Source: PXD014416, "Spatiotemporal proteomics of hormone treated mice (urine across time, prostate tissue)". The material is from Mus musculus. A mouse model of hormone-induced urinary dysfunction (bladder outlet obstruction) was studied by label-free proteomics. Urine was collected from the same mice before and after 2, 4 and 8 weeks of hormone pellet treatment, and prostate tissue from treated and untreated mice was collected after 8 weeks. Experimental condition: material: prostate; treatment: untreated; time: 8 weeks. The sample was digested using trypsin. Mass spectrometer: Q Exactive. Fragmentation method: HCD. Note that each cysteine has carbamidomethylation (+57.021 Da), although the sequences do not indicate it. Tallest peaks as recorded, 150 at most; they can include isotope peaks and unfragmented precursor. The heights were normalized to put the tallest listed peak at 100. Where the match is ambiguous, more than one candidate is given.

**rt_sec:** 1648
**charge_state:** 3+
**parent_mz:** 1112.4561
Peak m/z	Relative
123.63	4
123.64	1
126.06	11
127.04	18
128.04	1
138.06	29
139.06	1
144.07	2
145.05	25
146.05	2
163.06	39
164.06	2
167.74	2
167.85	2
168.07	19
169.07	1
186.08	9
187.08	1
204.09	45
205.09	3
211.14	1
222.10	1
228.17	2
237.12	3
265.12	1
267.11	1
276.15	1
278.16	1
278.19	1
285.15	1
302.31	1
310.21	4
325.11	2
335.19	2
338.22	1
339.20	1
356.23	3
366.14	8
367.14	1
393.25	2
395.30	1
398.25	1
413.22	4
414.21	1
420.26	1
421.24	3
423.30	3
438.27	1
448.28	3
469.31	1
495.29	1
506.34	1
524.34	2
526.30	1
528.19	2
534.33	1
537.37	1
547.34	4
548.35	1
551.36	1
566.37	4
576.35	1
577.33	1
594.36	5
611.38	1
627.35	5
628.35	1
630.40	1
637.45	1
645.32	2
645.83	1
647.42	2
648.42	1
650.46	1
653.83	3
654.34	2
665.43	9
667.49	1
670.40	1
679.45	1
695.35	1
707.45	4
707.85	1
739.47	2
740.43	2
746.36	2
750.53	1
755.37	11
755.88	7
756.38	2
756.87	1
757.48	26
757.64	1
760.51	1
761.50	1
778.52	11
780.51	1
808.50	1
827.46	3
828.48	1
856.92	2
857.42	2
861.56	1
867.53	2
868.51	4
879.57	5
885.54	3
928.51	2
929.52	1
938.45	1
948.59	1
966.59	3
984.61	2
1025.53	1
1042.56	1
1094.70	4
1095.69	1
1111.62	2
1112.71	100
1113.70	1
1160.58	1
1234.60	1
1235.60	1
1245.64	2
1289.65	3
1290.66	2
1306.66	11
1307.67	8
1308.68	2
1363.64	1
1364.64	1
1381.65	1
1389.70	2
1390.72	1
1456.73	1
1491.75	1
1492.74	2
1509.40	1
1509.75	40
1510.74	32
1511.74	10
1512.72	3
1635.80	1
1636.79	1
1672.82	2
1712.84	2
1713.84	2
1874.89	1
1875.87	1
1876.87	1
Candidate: TYN[+2026.6870]TSITIHEK isolated at M+2
Match probability: 90%
Matched intensity: 42%
Backbone bonds with an ion: 8 of 10
Protein: Mucin-2 (Fcgbpl1, E9PVG8)
Stretches of unproven order: T1-Y2, E10-K11
Ion assignments: 276.15 (y2), 413.22 (y3), 526.30 (y4), 627.35 (y5), 740.43 (y6), 827.46 (y7), 928.51 (y8), 1042.56 (y9), 265.12 (b2), 1025.53 (y9-NH3), 237.12 (a2), 138.06 (oxonium HexNAc fragment), 144.07 (oxonium HexNAc fragment), 168.07 (oxonium HexNAc-2H2O), 186.08 (oxonium HexNAc-H2O), 204.09 (oxonium HexNAc), 366.14 (oxonium HexHexNAc), 528.19 (oxonium Hex2HexNAc), 653.83 (Y0^2), 755.37 (Y1^2), 856.92 (Y2^2), 1306.66 (Y0), 1509.75 (Y1), 1712.84 (Y2), 267.11 (internal HE), 139.06 (oxonium HexNAc fragment isotope), 169.07 (oxonium HexNAc-2H2O isotope), 187.08 (oxonium HexNAc-H2O isotope), 205.09 (oxonium HexNAc isotope), 367.14 (oxonium HexHexNAc isotope), 628.35 (y5 isotope), 654.34 (Y0^2 isotope), 755.88 (Y1^2 isotope), 756.38 (Y1^2 2nd isotope), 857.42 (Y2^2 isotope), 929.52 (y8 isotope), 1307.67 (Y0 isotope), 1510.74 (Y1 isotope), 1511.74 (Y1 2nd isotope), 1713.84 (Y2 isotope)